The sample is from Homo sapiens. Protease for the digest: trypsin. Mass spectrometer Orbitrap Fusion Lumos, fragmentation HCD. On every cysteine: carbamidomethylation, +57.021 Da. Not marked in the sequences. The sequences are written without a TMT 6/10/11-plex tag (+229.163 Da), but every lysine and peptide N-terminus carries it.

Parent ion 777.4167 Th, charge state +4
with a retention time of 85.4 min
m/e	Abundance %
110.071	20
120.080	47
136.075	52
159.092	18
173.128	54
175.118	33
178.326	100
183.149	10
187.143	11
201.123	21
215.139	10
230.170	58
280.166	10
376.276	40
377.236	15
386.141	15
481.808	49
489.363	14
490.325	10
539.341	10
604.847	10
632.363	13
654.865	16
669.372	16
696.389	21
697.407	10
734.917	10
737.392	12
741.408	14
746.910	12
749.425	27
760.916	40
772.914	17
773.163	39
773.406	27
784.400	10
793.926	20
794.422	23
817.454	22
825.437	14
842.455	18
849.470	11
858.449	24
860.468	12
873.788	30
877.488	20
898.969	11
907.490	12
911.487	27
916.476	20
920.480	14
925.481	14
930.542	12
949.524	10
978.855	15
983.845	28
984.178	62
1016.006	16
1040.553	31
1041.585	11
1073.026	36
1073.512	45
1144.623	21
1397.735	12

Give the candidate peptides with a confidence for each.
FIKDNWEELYNRYQGGFLISR (confidence 99%)

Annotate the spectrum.
120.080	immonium F
136.075	immonium Y
159.092	immonium W
173.128	internal-IS-CO
175.118	y1
201.123	internal-IS
230.170	cleaved tag
377.236	b1
481.808	b4^2+
490.325	b2
696.389	b7^2+
737.392	y12^2+
749.425	y7
760.916	b8^2+
772.914	prec-H2O^4+
773.163	prec-NH3^4+
793.926	y13^2+
794.422	y13^2+ isotope
817.454	b9^2+
858.449	y14^2+
860.468	y8-NH3
873.788	b17^3+
877.488	y8
898.969	b10^2+
911.487	b18^3+
1016.006	y16^2+
1040.553	y9
1073.026	y17^2+

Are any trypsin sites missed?
2, on the C-terminal side of K3 and R12.

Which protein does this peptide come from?
Puromycin-sensitive aminopeptidase (NPEPPS, P55786), residues 830 to 850.

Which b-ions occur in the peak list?
b1, b2, b4, b7, b8, b9, b10, b17 and b18.

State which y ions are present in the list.
y1, y7, y8, y9, y12, y13, y14, y16 and y17.